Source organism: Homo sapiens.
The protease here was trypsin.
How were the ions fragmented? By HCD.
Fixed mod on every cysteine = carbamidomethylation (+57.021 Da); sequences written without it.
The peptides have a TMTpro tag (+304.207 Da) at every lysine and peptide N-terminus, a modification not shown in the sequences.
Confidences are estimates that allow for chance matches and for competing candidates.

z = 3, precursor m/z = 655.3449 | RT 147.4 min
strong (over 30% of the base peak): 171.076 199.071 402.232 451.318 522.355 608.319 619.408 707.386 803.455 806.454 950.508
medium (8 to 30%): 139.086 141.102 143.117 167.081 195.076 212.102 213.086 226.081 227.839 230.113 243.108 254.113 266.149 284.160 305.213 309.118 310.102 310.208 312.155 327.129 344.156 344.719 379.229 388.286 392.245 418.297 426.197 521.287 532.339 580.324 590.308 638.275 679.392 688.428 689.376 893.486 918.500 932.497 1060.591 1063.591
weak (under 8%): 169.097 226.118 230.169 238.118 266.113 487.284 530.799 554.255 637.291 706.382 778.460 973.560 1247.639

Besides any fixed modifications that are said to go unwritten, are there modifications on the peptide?
Yes. Modification(s): phosphorylation on S10.

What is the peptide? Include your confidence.
SESVVSGLDS[Phospho]PAK [0.99]

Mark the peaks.
141.10 (internal PA-CO), 169.10 (internal PA), 305.21 (tag ion), 310.21 (y3²⁺), 344.72 (y4-H3PO4²⁺), 392.25 (b1), 402.23 (y5-H3PO4²⁺), 451.32 (y1), 487.28 (y7-H3PO4²⁺), 521.29 (b2), 522.36 (y2), 530.80 (y8-H3PO4²⁺), 580.32 (a3), 590.31 (b3-H2O), 608.32 (b3), 619.41 (y3), 679.39 (a4), 688.43 (y4-H3PO4), 689.38 (b4-H2O), 707.39 (b4), 778.46 (a5), 803.46 (y5-H3PO4), 806.45 (b5), 893.49 (b6), 932.50 (b7-H2O), 950.51 (b7), 973.56 (y7-H3PO4), 1060.59 (y8-H3PO4), 1063.59 (b8), 1247.64 (b10-H3PO4)

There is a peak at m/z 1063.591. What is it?
The signal at m/z 1063.591 corresponds to b8, namely the first 8 residues (SESVVSGL), charge 1+.